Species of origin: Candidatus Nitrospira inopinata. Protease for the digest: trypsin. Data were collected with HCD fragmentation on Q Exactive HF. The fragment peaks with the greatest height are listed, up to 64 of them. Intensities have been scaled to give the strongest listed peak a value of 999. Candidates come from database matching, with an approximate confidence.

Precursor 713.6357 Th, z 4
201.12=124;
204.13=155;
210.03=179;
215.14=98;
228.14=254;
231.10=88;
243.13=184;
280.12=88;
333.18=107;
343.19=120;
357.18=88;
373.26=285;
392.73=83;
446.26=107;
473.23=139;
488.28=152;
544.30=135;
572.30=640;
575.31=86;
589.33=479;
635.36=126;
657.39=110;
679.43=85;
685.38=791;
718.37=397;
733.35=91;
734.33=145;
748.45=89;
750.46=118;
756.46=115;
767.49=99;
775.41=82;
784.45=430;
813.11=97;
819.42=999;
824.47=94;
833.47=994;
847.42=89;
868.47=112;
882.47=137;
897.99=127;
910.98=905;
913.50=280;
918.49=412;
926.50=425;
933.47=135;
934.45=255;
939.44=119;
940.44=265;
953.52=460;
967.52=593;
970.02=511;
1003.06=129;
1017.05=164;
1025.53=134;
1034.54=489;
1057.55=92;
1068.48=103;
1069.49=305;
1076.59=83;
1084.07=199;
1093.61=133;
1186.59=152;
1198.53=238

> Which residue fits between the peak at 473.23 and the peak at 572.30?
Difference 99.07, in line with valine (V) (residue mass 99.07).

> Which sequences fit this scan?
RVGC(cam)VLVESGEPGRGPIGIVTETDVVR - very strong, 99%

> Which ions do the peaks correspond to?
m/z 373.26: y3
m/z 488.28: y4
m/z 589.33: y5
m/z 718.37: y6
m/z 819.42: y7
m/z 918.49: y8
m/z 833.47: y16^2
m/z 897.99: y17^2
m/z 926.50: y18^2
m/z 970.02: y19^2
m/z 1034.54: y20^2
m/z 1084.07: y21^2
m/z 473.23: b4
m/z 572.30: b5
m/z 685.38: b6
m/z 343.19: b6^2
m/z 784.45: b7
m/z 392.73: b7^2
m/z 913.50: b8
m/z 1057.55: b10
m/z 1186.59: b11
m/z 882.47: b17^2
m/z 910.98: b18^2
m/z 967.52: b19^2
m/z 1017.05: b20^2
m/z 824.47: y16-18^2
m/z 1025.53: y20-18^2
m/z 544.30: a5
m/z 657.39: a6
m/z 756.46: a7
m/z 201.12: internal VT
m/z 231.10: internal TE

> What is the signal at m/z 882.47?
mz=882.47; ion=b17^2; description=the first 17 residues (RVGCVLVESGEPGRGPI), charge 2+

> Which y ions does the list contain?
y3, y4, y5, y6, y7, y8, y16, y17, y18, y19, y20 and y21.

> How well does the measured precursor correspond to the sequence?
Computed m/z 713.6328, giving +4.0 ppm error.